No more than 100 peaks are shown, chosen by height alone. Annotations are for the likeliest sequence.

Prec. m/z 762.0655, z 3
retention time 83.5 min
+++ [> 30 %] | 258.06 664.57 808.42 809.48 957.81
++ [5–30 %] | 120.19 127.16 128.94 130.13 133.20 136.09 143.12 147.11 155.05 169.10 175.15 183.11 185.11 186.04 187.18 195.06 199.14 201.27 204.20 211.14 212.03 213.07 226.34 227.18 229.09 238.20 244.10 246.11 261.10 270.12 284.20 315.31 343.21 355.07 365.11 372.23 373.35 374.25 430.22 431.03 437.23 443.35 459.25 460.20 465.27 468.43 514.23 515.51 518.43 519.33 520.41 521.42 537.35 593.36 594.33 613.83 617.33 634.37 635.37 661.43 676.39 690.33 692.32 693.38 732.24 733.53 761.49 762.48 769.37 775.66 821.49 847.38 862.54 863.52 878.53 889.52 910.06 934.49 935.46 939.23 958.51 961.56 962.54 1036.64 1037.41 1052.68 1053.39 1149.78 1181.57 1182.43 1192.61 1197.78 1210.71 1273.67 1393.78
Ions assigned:
  957.81 y19 2+
  258.06 b3
  315.31 y3-NH3
  143.12 b2
  518.43 y5
  187.18 y2-NH3
  136.09 Y immonium
  690.33 y7
  775.66 y15 2+
  147.11 y1
  468.43 b5
  204.20 y2
  889.52 y9
  1181.57 y11
  430.22 y4-NH3
  1052.68 y10
  1393.78 y13
  1182.43 y11 isotope
Candidate: AADLPPAVGVLVEYQAGDADKGK (99%)
Monoisotopic mass: 2283.1747 Da
Mass error: -0.0 ppm
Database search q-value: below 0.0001
Organism: Mycolicibacterium smegmatis

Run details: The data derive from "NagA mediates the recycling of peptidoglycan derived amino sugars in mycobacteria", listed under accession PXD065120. Organism of origin: Mycolicibacterium smegmatis. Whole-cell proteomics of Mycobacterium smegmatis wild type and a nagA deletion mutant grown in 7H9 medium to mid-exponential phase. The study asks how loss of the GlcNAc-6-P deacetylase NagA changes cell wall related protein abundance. Recorded for this sample: material: whole cells; medium: Middlebrook 7H9; time: mid-exponential phase (OD600 0.8); genotype: wild type. Digest: trypsin. The spectra were recorded on Orbitrap Fusion. Expect fragment mass errors of up to 0.5 m/z.